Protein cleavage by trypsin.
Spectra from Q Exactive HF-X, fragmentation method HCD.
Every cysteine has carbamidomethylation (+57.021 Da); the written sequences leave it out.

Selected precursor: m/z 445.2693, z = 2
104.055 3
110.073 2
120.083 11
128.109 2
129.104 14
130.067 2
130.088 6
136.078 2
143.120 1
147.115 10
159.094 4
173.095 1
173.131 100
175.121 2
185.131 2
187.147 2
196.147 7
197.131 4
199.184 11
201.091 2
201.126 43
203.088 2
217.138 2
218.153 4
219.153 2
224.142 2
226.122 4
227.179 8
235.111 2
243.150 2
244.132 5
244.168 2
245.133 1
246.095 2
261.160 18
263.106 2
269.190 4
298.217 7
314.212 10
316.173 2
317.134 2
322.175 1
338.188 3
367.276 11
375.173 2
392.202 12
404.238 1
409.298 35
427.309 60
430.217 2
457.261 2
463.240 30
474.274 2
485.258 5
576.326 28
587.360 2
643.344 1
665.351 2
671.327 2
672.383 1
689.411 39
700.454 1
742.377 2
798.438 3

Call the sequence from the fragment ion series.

The precursor is at m/z 445.2693, its charge is 2+, and its neutral mass is 888.524 Da.

Reading from the C-terminal end, the y series starts at water plus a proton (19.018):
y1 147.115: +128.097 = K
y2 261.160: +114.045 = N
y3 392.202: +131.042 = M
y4 463.240: +71.038 = A
y5 576.326: +113.086 = L/I
y6 689.411: +113.085 = L/I
From the end of the y ladder to the whole peptide (MH+): 200.12 = a gap consistent with L/I + S, or T + V

b series | from N-terminus | start H+ (1.007):
b2 201.126: +200.119 = a gap consistent with L/I + S, or T + V
b3 314.212: +113.086 = L/I

Reading, N- to C-terminus: [200.119]LLAMNK (unresolved stretches are given as masses). Read L as L or I.

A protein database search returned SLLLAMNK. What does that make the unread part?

Gap 200.119 -> SL (200.116)
Peptide mass: 888.510 Da (calculated).

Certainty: confident
Fragment annotation:
- a2, 173.131
- b2, 201.126
- y6, 689.411
- y4, 463.240
- y5, 576.326
- y2, 261.160
- y1-H2O, 129.104
- y3, 392.202
- int LL-CO, 199.184
- y1, 147.115
- b3, 314.212
- int LL, 227.179
- int LLA, 298.217
- y1-NH3, 130.088
- y2-NH3, 244.132
- immonium M, 104.055
- int LA, 185.131
- y2-H2O, 243.150
- int LAM, 316.173
- y3-NH3, 375.173
- int MN, 246.095
- int AM, 203.088
- int LAMN, 430.217
- int AMN, 317.134
- y6-NH3, 672.383